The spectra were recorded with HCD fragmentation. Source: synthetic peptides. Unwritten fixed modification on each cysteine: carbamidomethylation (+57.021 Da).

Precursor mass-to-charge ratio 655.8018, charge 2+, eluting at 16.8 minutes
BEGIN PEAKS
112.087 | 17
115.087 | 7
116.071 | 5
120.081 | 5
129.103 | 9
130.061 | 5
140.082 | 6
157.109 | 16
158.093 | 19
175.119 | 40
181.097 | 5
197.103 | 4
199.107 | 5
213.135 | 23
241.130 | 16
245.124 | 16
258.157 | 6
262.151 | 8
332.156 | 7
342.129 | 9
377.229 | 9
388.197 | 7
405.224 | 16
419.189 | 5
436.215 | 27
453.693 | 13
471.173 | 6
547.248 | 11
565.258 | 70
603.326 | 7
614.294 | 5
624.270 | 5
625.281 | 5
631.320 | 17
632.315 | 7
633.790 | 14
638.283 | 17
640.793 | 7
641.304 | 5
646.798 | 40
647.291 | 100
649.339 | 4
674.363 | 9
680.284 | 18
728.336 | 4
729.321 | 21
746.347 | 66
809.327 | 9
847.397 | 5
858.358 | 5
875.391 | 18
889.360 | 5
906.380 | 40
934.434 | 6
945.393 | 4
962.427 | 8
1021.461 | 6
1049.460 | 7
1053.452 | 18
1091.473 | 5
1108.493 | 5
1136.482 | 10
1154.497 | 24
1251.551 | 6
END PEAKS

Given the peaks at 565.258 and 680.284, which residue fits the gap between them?
The gap comes to 115.026. The residue that fits is aspartate (D), residue mass 115.027.

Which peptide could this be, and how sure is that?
{"RTFPEDESSSR": "99%"}

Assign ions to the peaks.
Imm-R-NH3 = 112.087, Imm-F = 120.081, y1-H2O = 157.109, y1-NH3 = 158.093, y1 = 175.119, b2-NH3 = 241.130, y2-NH3 = 245.124, b2 = 258.157, y2 = 262.151, y3-NH3 = 332.156, internal-PED = 342.129, a3 = 377.229, b3-NH3 = 388.197, b3 = 405.224, y4-NH3 = 419.189, y4 = 436.215, y8++ = 453.693, internal-PEDE = 471.173, y5-H2O = 547.248, y5 = 565.258, a5 = 603.326, b5-NH3 = 614.294, b5 = 631.320, parent-H2O++ = 646.798, parent-NH3++ = 647.291, y6 = 680.284, b6-H2O = 728.336, b6-NH3 = 729.321, b6 = 746.347, y7 = 809.327, a7 = 847.397, b7-NH3 = 858.358, b7 = 875.391, y8-NH3 = 889.360, y8 = 906.380, b8-NH3 = 945.393, b8 = 962.427, a9 = 1021.461, b9 = 1049.460, y9 = 1053.452, a10 = 1108.493, b10 = 1136.482, y10 = 1154.497